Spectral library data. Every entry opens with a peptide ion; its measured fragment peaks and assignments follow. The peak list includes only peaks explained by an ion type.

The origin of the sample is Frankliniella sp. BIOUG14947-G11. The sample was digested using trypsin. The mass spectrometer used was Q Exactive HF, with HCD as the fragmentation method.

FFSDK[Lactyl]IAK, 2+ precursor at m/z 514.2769
120.081	100	imm F
129.102	5	y1-H2O
147.113	4	y1
218.149	4	y2
267.149	47	a2
295.143	6	b2
331.233	4	y3
403.180	17	internal SDK[Lactyl]
516.262	4	internal SDK[Lactyl]I
531.348	6	y4
550.250	5	internal FSDK[Lactyl]
646.375	4	y5
733.407	53	y6
880.475	19	y7
Confidence: high, 90%

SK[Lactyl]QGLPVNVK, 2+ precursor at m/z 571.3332
129.102	19	y1-H2O
147.112	13	y1
186.087	10	internal QG
246.181	9	y2
260.160	9	a2
278.676	9	y5 2+
288.155	77	b2
311.171	12	internal PVN
329.182	9	internal K[Lactyl]Q
360.223	17	y3
416.213	16	b3
527.818	12	y9 2+
556.345	100	y5
669.424	14	y6
726.448	94	y7
837.480	58	y8-NH3
854.509	62	y8
Confidence: high, 90%

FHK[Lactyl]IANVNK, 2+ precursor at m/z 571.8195
110.072	19	imm H
120.081	9	imm F
129.102	42	y1-H2O
130.087	14	y1-NH3
147.113	16	y1
214.119	7	internal NV
244.129	8	y2-NH3
257.140	21	a2
261.156	36	y2
285.134	100	b2
474.266	8	y4
485.250	61	b3
498.284	75	y8 2+
545.306	21	y5
562.819	6	parent-H2O 2+
658.386	36	y6
669.372	12	b5
783.416	21	b6
841.471	6	y7-NH3
854.487	6	a7
858.501	75	y7
882.482	21	b7
996.525	8	b8
Confidence: high, 90%

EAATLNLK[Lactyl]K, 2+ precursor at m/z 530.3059
129.102	26	y1-H2O
130.086	38	y1-NH3
147.112	52	y1
173.092	78	a2
183.076	26	b2-H2O
201.087	29	b2
347.228	60	y2
355.160	56	b4-H2O
460.310	31	y3
574.357	100	y4
687.440	88	y5
788.485	75	y6
859.518	49	y7
930.554	19	y8
Confidence: high, 90%